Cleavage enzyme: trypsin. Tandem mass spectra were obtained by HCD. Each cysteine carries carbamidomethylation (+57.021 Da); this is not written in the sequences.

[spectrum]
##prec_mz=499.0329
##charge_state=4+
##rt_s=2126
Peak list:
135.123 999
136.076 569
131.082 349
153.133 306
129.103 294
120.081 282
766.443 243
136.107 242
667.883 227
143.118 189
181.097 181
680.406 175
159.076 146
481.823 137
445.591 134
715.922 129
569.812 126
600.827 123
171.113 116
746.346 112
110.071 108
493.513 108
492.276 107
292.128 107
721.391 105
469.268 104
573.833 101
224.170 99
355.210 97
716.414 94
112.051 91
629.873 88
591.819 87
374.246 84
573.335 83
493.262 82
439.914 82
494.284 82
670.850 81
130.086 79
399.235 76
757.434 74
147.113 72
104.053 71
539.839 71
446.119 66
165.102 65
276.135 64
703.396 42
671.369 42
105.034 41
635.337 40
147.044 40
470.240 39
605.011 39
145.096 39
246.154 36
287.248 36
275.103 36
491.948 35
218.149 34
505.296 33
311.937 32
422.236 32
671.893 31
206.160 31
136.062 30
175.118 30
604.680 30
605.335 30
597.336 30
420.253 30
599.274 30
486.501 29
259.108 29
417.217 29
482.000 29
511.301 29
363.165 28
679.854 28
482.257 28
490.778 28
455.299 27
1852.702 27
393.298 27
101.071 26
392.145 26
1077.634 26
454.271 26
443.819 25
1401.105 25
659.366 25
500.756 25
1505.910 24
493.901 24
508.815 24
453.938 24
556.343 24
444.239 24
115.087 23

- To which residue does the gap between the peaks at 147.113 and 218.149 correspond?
  For a gap of 71.036, the match is alanine (A), with residue mass 71.037.

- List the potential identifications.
  YQAVTATLEEKRKEKAK
How sure: very strong

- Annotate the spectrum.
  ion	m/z
immonium Q	101.071
y1-H2O	129.103
y1-NH3	130.086
immonium Y	136.076
y1	147.113
y2	218.149
b2-NH3	275.103
b2	292.128
b3	363.165
y10+++	420.253
y11+++	453.938
y11+++ isotope	454.271
y8++	508.815
y13+++	511.301
y9++	573.335
y9++ isotope	573.833
y10++	629.873
y11-NH3++	671.893
y11++	680.406
y12++	715.922
y13-H2O++	757.434
y13++	766.443

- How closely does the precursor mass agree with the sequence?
  Compared with the calculated m/z (499.0324), the error amounts to +1.1 ppm.

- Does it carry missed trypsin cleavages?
  4 missed, following K11, R12, K13 and K15.